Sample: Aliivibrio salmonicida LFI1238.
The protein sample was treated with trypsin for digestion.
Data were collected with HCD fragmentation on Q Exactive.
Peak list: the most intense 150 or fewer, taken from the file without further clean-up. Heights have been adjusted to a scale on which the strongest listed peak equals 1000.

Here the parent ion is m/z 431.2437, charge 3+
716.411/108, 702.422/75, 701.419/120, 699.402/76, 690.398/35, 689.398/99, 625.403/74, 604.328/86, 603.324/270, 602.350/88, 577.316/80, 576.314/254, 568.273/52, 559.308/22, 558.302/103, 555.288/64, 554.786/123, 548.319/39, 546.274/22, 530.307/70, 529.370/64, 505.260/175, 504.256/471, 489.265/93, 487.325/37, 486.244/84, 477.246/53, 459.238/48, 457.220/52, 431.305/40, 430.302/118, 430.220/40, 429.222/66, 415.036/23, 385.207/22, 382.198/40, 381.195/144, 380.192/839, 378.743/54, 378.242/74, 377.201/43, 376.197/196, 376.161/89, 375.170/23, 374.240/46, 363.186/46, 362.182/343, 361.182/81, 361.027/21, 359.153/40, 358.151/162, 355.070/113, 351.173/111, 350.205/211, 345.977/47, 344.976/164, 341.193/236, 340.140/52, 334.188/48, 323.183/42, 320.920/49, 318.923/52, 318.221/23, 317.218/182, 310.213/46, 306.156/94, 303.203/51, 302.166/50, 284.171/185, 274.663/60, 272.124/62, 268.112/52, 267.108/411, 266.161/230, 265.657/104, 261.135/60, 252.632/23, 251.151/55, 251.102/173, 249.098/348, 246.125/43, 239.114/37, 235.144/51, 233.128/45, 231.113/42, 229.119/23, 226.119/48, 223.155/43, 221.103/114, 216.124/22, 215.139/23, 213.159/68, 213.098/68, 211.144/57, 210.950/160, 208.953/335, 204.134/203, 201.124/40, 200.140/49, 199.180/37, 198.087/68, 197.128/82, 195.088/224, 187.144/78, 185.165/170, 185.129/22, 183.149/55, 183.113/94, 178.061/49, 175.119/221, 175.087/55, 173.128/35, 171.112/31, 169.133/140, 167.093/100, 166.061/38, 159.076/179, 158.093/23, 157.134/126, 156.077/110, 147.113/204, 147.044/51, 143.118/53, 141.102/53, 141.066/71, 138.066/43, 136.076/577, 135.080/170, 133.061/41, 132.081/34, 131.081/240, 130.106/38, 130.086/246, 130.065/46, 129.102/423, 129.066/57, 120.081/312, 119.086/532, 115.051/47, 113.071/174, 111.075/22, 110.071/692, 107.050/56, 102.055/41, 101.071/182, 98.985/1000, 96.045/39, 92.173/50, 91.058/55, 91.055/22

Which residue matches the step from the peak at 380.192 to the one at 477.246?
It works out to 97.054, which fits proline (P) (residue mass 97.053).

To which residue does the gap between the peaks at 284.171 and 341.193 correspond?
The residue matching the gap of 57.022 is glycine (G), residue mass 57.021.

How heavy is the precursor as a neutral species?
It comes to 1290.709 Da, via (m/z − 1.00728) × 3.

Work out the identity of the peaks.
y1+ +K (147.113); y2+ +H (284.171); y3+ +G (341.193); y4+ +Y (504.256); y4++ (252.632); y5+ +V (603.324); y5++ (302.166); y6+ +L (716.411); b2+ +EH (267.108); b3+ +I (380.192); b4+ +P (477.246); b5+ +V (576.314); b6+ +L (689.398); y1-H2O+ (129.102); y1-NH3+ (130.086); y2-H2O+ (266.161); y3-H2O+ (323.183); y4-H2O+ (486.244); b2-H2O+ (249.098); b3-H2O+ (362.182); b4-H2O+ (459.238); b5-H2O+ (558.302); a1+ (102.055); a2+ (239.114); a5+ (548.319); internal IPV (310.213); internal YGH (358.151); internal VYGH (457.220); immonium H (110.071); immonium Y (136.076); immonium H isotope (111.075); y1-H2O+ isotope (130.106); b2+ isotope (268.112); internal YGH isotope (359.153); b3-H2O+ isotope (363.186); b3+ isotope (381.195); b3+ 2nd isotope (382.198); y4+ isotope (505.260); b5-H2O+ isotope (559.308); b5+ isotope (577.316); y5+ isotope (604.328); b6+ isotope (690.398)

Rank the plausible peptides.
EHIPVLVYGHK
Certainty: confident
Other candidates: none in contention